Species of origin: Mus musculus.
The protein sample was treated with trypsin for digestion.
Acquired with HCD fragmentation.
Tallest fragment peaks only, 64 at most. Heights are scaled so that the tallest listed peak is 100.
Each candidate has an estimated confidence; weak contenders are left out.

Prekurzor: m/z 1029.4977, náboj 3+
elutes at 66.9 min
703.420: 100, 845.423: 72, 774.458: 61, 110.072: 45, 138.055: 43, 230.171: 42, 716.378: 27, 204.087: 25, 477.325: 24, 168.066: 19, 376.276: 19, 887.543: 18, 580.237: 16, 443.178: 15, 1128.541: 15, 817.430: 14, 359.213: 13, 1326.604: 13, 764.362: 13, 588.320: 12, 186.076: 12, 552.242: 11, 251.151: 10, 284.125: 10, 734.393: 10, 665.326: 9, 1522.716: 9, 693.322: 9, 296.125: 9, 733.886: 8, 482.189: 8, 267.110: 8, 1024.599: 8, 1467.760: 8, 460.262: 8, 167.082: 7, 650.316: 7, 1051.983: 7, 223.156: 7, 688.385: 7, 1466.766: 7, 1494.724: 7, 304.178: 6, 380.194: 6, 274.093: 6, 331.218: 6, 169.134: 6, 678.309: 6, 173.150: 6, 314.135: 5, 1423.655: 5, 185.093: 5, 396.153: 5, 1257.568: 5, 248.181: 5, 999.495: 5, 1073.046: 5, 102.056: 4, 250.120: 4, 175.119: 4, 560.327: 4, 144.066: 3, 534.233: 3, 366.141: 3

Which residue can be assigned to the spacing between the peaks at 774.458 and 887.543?
Difference 113.085, in line with leucine or isoleucine (L/I) (residue mass 113.084).

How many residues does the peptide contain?
It contains 23 residues.

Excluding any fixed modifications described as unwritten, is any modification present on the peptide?
Yes. Modification entry: a TMT 6/10/11-plex tag on the N-terminus, phosphorylation on S10 and a TMT 6/10/11-plex tag on K23.

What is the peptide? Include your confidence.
{"(+229.16)-ETQQEPGEES(+79.97)PVPSEEHLAPETK(+229.16)": 0.99}

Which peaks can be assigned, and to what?
102.056 Imm-E | 110.072 Imm-H | 167.082 int(PS-18) | 185.093 int(PS) | 223.156 int(HL-28) | 230.171 whole tag | 251.151 int(HL) | 267.110 int(EH) | 284.125 int(EPG) | 296.125 int(PSE-18) | 314.135 int(PSE) | 331.218 a1 | 359.213 b1 | 376.276 y1 | 380.194 int(EHL) | 396.153 int(EEH) | 443.178 int(PSEE) | 460.262 b2 | 477.325 y2 | 560.327 a3 | 580.237 int(PSEEH) | 588.320 b3 | 688.385 a4 | 693.322 int(PSEEHL) | 703.420 y4 | 716.378 b4 | 733.886 y11^2+ | 734.393 y11^2+ isotope | 774.458 y5 | 817.430 a5 | 845.423 b5 | 887.543 y6 | 999.495 b7 | 1024.599 y7 | 1128.541 b8 | 1326.604 b10-98 | 1423.655 b11-98 | 1466.766 y11 | 1467.760 y11 isotope | 1522.716 b12-98

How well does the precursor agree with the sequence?
The m/z should be 1029.4918 in theory, so the error is +5.8 ppm.

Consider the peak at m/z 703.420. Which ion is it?
At m/z 703.420 the ion is y4, which denotes the last 4 residues (PETK), charge 1+.

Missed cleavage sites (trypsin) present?
No missed cleavages.